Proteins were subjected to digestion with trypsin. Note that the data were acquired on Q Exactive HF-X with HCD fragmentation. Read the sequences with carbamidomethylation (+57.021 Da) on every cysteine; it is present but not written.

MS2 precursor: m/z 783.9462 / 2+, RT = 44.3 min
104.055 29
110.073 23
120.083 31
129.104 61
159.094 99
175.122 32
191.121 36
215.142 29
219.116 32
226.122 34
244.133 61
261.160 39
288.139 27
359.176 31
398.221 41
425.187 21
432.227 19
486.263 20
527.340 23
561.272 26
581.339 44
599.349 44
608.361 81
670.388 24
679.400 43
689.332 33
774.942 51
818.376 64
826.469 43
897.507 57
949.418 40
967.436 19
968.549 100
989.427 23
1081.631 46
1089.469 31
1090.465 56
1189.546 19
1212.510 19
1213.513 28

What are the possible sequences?
EIDKLAAFAPLHNK (confidence 0.99)

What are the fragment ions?
- y2 +NK, 261.16
- y3 +H, 398.22
- y5 +PL, 608.36
- y6 +A, 679.40
- y7 +F, 826.47
- y8 +A, 897.51
- y9 +A, 968.55
- y10 +L, 1081.63
- b4, 486.26
- b5 +L, 599.35
- b6 +A, 670.39
- y1-H2O, 129.10
- y2-NH3, 244.13
- b5-H2O, 581.34
- a2, 215.14
- p-H2O²⁺, 774.94
- internal AF-CO, 191.12
- internal AF, 219.12
- imm. H, 110.07
- imm. F, 120.08
Apparently also in the isolation window: IGETHDGGAQMDWMEQEQER [z=3] - y1 175.12, y3 432.23, y4 561.27, y5 689.33, y6 818.38, y7 949.42, b12 1212.51